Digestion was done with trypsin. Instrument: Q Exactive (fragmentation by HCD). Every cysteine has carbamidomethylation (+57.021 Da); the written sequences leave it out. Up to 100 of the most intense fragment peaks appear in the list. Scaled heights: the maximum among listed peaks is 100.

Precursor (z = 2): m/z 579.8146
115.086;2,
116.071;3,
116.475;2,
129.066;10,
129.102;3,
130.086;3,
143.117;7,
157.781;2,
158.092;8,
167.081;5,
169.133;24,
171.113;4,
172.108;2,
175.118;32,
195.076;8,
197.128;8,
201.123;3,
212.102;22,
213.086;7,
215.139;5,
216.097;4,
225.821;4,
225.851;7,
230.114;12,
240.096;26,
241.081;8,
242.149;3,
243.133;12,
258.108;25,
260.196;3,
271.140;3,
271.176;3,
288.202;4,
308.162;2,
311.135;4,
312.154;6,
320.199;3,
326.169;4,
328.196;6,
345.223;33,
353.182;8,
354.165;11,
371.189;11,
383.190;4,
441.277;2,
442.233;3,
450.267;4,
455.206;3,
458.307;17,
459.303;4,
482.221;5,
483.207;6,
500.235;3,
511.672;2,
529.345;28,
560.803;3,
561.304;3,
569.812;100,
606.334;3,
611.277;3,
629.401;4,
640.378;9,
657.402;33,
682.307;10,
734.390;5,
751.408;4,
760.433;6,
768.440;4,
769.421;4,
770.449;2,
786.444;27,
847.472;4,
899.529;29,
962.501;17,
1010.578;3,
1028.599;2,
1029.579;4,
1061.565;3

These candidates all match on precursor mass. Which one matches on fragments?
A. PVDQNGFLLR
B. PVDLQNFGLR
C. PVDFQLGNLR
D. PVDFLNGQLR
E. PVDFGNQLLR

B

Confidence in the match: 0.99
Assigned peaks: y(3) = 345.223 | y(1) = 175.118 | a(2) = 169.133 | y(8) = 962.501 | b(2) = 197.128 | y(1)-NH3 = 158.092 | b(3) = 312.154 | y(3)-NH3 = 328.196 | y(6) = 734.390 | y(7) = 847.472 | y(2) = 288.202 | y(2)-NH3 = 271.176 | y(9) = 1061.565 | y(5) = 606.334